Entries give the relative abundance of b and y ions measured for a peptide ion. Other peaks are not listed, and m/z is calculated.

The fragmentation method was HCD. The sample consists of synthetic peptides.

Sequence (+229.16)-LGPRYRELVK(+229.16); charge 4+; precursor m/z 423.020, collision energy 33
238.176 3 y2++
324.870 6 b6+++
327.218 6 b4++
343.254 8 b1
367.884 17 b7+++
376.276 100 y1
400.276 23 b2
405.578 3 b8+++
408.750 8 b5++
437.290 3 y5++
438.601 3 b9+++
449.608 5 y9+++
475.344 35 y2
518.821 23 y6++
588.428 5 y3
717.471 3 y4

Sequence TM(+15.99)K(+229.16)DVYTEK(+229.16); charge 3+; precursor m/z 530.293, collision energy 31
249.090 8 b2
303.678 13 b3++
361.191 68 b4++
376.276 24 y1
385.218 4 y4++
410.725 23 b5++
492.257 5 b6++
505.318 41 y2
542.781 2 b7++
606.366 84 y3
670.895 17 y7++
721.375 12 b4
769.429 100 y4
820.444 11 b5
868.498 5 y5
983.525 5 y6

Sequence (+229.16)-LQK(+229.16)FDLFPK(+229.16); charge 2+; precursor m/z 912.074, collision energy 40
343.254 20 b1
376.276 19 y1
471.313 19 b2
473.328 100 y2
545.837 38 b5++
602.379 8 b6++
620.397 16 y3
675.913 3 b7++
676.921 2 y7++
733.481 16 y4
740.950 4 y8++
828.571 18 b3
848.508 5 y5
975.639 10 b4
995.576 5 y6
1090.666 87 b5
1203.750 22 b6
1350.819 16 b7
1352.834 2 y7

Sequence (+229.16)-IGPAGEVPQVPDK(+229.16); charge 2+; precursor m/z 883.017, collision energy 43
343.254 50 b1
376.276 99 y1
400.276 33 b2
491.303 6 y2
497.328 4 b3
568.366 14 b4
588.355 100 y3
625.387 16 b5
687.424 15 y4
754.430 82 b6
815.482 2 y5
853.498 28 b7
912.535 24 y6
950.551 2 b8
1011.604 2 y7
1078.609 9 b9
1177.678 2 b10

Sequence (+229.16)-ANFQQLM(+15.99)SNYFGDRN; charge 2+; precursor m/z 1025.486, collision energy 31
289.162 100 y2
301.207 57 b1
404.189 4 y3
415.250 51 b2
461.210 21 y4
562.319 38 b3
608.279 17 y5
690.377 50 b4
771.342 15 y6
818.436 47 b5
885.385 14 y7
931.520 46 b6
959.459 13 b14++
972.417 28 y8
1078.555 10 b7
1119.452 6 y9
1165.587 2 b8
1232.536 5 y10
1360.595 3 y11
1635.722 2 y13

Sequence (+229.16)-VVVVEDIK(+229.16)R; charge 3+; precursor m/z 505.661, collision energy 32
175.119 21 y1
266.692 3 y2++
323.234 100 y3++
329.239 14 b1
380.748 30 y4++
428.307 15 b2
445.269 1 y5++
494.803 2 y6++
527.375 26 b3
544.337 4 y7++
593.871 19 y8++
626.444 12 b4
645.461 2 y3
670.931 19 b8++
755.486 12 b5
760.488 1 y4
870.513 36 b6
889.530 2 y5
988.599 2 y6
1087.667 1 y7
1186.736 1 y8

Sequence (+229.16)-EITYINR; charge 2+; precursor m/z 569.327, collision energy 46
175.119 84 y1
289.162 14 y2
359.213 84 b1
402.246 8 y3
472.297 59 b2
565.309 11 y4
573.345 100 b3
666.357 11 y5
736.408 28 b4
779.441 16 y6
849.492 2 b5